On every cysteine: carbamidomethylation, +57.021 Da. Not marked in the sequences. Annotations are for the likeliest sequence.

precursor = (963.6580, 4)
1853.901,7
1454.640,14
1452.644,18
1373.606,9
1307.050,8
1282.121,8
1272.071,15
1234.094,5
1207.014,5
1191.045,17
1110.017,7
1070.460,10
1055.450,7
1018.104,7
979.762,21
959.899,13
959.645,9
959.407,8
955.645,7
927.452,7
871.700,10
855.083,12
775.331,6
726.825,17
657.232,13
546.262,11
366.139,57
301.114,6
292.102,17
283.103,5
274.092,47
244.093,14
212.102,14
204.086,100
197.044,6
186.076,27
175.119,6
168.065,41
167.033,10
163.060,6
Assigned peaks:
  175.119 y1
  244.093 b2
  283.103 b3-H2O
  301.114 b3
  546.262 y4
  726.825 y13++
  775.331 y6
  871.700 y23+++
  959.407 parent-NH3++++
  979.762 y26+++
  1018.104 y27+++
  1070.460 y9
  1307.050 y23++
  1452.644 y13
Potential peptides:
- DQGNQEQDPNISNGEEEEEKEPGEVGTHNDNQER (0.90)
Elemental formula: C151H231N49O70 | Bonds covered: 10 of 33

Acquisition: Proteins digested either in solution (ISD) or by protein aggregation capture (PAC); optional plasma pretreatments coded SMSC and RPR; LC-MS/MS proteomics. Enzyme: trypsin. Note that fragmentation was by HCD.